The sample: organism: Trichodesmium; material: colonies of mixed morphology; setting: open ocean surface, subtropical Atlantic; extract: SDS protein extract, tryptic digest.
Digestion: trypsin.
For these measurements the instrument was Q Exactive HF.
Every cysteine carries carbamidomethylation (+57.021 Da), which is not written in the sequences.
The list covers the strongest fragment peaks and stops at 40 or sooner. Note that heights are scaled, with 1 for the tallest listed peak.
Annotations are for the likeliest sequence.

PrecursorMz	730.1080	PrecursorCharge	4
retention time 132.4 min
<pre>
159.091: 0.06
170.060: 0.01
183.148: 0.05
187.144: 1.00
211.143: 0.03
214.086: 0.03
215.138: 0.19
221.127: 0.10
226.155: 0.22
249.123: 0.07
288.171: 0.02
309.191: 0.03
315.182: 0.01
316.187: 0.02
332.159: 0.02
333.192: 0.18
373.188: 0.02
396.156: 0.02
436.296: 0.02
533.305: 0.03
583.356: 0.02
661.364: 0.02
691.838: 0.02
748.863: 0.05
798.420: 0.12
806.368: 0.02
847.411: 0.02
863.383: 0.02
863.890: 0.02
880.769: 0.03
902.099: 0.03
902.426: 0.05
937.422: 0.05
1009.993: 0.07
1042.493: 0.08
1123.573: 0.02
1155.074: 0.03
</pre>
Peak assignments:
ion	m/z
y2 +WK	333.192
y4 +SI	533.305
y5 +Q	661.364
y6 +H	798.420
y12++	691.838
y13++ +N	748.863
y14++ +D	806.368
y15++ +N	863.383
b2 +TI	215.138
b3 +T	316.187
y2-H2O	315.182
a2	187.144
int. PI-CO	183.148
int. PI	211.143
int. TF-CO	221.127
int. PK	226.155
int. TF	249.123
int. M(ox)PK	373.188
int. TFM(ox)	396.156
int. PKPIF	583.356
Imm-W	159.091
y15++ 13C	863.890
Best hit: TITFM(ox)PKPIFNDNGSGM(ox)HVHQSIWK (strong)
Modifications: oxidation on M5 and oxidation on M17
Molecular formula: C131H197N35O37S2
Error: -0.8 ppm
Share of listed intensity explained: 82%
Cleavages seen: 10 of 24